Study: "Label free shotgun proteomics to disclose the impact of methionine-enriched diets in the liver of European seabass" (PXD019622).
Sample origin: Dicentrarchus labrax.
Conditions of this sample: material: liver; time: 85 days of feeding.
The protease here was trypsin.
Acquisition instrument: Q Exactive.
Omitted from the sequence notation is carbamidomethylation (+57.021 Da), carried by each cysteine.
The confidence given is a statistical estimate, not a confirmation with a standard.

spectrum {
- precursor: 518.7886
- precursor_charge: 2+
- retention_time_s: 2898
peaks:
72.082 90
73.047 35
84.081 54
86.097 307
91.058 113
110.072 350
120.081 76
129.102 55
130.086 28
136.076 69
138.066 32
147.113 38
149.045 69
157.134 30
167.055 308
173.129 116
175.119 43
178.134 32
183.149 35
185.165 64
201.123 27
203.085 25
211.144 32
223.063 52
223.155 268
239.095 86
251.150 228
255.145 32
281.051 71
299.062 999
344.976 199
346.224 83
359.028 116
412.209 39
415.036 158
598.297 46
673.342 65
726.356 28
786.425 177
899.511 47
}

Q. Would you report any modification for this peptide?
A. Modifications to report: none.

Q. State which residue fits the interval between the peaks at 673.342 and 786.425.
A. Gap of 113.083 observed, consistent with residue mass 113.084 for leucine or isoleucine (L/I).

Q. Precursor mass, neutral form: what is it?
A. Taking the proton mass 1.00728 off the m/z and then multiplying by 2 gives 1035.563 Da.

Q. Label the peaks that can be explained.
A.
m/z 110.072: immonium H
m/z 86.097: immonium L/I
m/z 223.155: a2
m/z 251.150: b2
m/z 786.425: y7
m/z 346.224: b3-H2O
m/z 673.342: y6
m/z 899.511: y8
m/z 175.119: y1
m/z 255.145: y2-NH3

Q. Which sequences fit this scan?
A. HLLGWTGPR
P(correct): 0.99

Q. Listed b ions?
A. b2.

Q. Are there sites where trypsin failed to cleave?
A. It has none.